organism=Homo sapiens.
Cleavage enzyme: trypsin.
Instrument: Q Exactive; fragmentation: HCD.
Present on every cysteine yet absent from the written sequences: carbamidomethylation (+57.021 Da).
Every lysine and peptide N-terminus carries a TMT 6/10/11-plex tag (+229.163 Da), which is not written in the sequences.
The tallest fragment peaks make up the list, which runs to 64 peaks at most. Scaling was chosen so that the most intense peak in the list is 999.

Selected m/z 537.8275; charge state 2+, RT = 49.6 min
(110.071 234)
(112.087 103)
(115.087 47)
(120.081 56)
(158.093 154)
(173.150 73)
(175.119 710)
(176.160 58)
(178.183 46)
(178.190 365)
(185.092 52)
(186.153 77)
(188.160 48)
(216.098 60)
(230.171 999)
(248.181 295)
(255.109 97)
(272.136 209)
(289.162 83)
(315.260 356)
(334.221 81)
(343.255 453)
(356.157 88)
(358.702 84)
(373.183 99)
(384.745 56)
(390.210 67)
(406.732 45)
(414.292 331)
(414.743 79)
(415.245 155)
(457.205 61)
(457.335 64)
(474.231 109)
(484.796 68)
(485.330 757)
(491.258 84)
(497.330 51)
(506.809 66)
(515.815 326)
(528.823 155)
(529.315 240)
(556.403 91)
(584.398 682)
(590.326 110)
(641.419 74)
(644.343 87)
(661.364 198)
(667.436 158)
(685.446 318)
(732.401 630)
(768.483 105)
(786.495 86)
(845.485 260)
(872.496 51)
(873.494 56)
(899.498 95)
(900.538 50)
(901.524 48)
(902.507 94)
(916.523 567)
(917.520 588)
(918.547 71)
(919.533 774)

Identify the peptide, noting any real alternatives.
LAAVTTNR
Match confidence: 0.99

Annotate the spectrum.
| m/z | ion |
|---|---|
| 112.087 | Imm-R-NH3 |
| 158.093 | y1-NH3 |
| 175.119 | y1 |
| 216.098 | internal-TN |
| 230.171 | tag ion |
| 272.136 | y2-NH3 |
| 289.162 | y2 |
| 315.260 | a1 |
| 343.255 | b1 |
| 373.183 | y3-NH3 |
| 390.210 | y3 |
| 414.292 | b2 |
| 457.335 | a3 |
| 474.231 | y4-NH3 |
| 485.330 | b3 |
| 491.258 | y4 |
| 528.823 | p-H2O 2+ |
| 529.315 | p-NH3 2+ |
| 556.403 | a4 |
| 584.398 | b4 |
| 590.326 | y5 |
| 644.343 | y6-NH3 |
| 661.364 | y6 |
| 667.436 | b5-H2O |
| 685.446 | b5 |
| 732.401 | y7 |
| 768.483 | b6-H2O |
| 786.495 | b6 |
| 900.538 | b7 |

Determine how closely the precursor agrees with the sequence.
By calculation the m/z is 537.8271, which means an error of +0.8 ppm.

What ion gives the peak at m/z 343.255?
The ion at m/z 343.255 is b1, corresponding to the first residue (L), charge 1+.

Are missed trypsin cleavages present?
None.